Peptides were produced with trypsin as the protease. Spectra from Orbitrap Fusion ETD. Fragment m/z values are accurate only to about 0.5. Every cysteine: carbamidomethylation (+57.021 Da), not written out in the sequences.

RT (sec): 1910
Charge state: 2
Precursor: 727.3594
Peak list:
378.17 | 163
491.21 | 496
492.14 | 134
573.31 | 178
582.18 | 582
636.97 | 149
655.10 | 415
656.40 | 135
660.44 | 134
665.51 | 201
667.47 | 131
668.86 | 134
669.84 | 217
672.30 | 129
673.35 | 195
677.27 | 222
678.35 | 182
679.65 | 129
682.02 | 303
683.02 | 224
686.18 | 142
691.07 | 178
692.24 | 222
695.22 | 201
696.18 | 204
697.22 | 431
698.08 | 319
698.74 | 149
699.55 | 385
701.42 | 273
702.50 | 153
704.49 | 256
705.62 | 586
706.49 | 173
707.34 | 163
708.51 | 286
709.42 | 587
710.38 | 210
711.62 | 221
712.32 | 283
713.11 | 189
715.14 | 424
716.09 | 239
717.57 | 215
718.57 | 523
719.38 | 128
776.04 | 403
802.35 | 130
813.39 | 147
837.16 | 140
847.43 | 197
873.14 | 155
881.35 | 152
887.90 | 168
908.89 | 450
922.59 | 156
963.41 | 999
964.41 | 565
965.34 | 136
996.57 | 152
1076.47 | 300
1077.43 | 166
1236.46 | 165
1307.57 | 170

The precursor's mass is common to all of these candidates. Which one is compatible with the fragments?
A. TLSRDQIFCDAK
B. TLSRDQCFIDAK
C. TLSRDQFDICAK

C (TLSRDQFDICAK). For the b and y ions, the match counts are 7 for A, 7 for B and 11 for C.

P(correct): 0.99
Matched peaks: [(378.17, "y3"), (491.21, "y4"), (492.14, "y4 iso1"), (573.31, "b5"), (701.42, "b6"), (702.50, "b6 iso1"), (718.57, "precursor-18^2"), (881.35, "y7"), (963.41, "b8"), (964.41, "b8 iso1"), (996.57, "y8"), (1076.47, "b9"), (1077.43, "b9 iso1"), (1236.46, "b10"), (1307.57, "b11")]